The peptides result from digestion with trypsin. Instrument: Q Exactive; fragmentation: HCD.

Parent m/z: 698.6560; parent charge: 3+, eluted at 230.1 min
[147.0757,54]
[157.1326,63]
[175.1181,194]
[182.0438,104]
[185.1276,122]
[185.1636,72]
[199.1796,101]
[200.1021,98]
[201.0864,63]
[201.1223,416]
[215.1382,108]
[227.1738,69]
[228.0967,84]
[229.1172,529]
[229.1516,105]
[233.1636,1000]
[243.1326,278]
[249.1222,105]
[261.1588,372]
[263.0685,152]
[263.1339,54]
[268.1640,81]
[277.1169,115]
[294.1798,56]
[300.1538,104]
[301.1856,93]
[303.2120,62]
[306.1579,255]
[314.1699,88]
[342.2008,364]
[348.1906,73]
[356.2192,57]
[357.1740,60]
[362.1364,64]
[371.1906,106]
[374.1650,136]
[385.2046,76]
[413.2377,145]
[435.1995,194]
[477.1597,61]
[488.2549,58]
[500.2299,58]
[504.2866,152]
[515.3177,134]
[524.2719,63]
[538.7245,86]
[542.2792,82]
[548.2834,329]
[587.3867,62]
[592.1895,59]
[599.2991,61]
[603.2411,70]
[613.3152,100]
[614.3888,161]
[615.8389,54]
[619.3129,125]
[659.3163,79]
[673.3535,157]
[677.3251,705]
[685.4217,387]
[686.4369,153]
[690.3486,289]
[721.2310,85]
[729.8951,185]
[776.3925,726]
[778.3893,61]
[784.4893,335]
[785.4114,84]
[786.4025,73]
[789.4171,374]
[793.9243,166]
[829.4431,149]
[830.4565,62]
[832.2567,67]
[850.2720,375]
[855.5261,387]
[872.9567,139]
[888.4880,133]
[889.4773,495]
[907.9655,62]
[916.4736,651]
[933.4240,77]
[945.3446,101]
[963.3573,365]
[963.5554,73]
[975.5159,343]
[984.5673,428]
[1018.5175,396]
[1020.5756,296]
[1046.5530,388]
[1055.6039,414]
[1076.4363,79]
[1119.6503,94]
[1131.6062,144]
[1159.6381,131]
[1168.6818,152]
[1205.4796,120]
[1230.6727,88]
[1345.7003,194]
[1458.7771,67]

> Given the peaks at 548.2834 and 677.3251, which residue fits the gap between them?
Between the peaks lies a gap of 129.0417, matching glutamate (E), for which the residue mass is 129.0426.

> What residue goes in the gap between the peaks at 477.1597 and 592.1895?
Between the peaks lies a gap of 115.0298, matching aspartate (D), for which the residue mass is 115.0269.

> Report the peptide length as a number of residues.
The peptide is 17 residues long.

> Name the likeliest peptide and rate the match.
DM(ox)VDDEEILELVELEMR (confidence 0.99)

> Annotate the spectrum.
- y(6), 776.3925
- y(5), 677.3251
- y(7), 889.4773
- y(8), 1018.5175
- b(7), 850.2720
- b(8), 963.3573
- internal ELV, 342.2008
- y(4), 548.2834
- y(2), 306.1579
- y(1), 175.1181
- y(3), 435.1995
- b(2), 263.0685
- y(9), 1131.6062
- b(10), 1205.4796
- b(8)-H2O, 945.3446
- b(6), 721.2310
- y(5)-H2O, 659.3163
- b(9), 1076.4363
- b(7)-H2O, 832.2567
- b(3), 362.1364
- b(4), 477.1597
- b(5), 592.1895
- internal EIL, 356.2192

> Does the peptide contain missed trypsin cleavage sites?
No site was missed.

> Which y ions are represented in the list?
y1, y2, y3, y4, y5, y6, y7, y8 and y9.